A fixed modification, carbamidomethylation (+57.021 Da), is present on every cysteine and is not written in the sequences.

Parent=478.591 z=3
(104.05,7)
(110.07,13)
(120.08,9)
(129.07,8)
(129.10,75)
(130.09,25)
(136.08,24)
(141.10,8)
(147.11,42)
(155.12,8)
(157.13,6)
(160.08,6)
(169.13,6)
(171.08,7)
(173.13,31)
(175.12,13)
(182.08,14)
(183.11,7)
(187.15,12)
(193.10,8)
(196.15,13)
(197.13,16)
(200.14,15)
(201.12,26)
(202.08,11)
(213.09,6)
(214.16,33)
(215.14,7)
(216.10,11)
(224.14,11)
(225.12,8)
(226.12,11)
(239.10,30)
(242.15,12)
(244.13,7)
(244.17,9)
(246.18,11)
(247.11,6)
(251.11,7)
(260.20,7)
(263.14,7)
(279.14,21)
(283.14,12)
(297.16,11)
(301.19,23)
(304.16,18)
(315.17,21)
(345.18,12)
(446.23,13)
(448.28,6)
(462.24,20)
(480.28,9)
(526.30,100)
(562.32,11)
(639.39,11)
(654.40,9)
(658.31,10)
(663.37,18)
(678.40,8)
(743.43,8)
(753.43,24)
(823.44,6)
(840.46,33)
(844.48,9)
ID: TDKTPDITNTTVK (very strong)
Modifications: none
Formula: C60H104N16O24
Theoretical neutral mass: 1432.7409 Da
Protein: inorganic diphosphatase (CAALFM_C109440WA, Q5APF8)
Location: 276-288
Taxon: Candida albicans
Peak labels:
129.10: y1-H2O
130.09: y1-NH3
147.11: y1
246.18: y2
263.14: b5-H2O^2
345.18: b3
446.23: b4
448.28: y4
562.32: y5
658.31: b6
663.37: y6
Looks chimeric with: LSNIPQGPK [z=2] - b2 201.12, y2 244.17, y3 301.19, b3 315.17, y5 526.30, y6 639.39, y7 753.43, y8 840.46

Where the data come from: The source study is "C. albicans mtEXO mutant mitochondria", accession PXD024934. The biological source of the sample is Candida albicans. The sample: material: isolated mitochondria; extract: FASP trypsin digest. Digestion was done with trypsin. The mass spectrometer used was LTQ Orbitrap Elite, with HCD as the fragmentation method.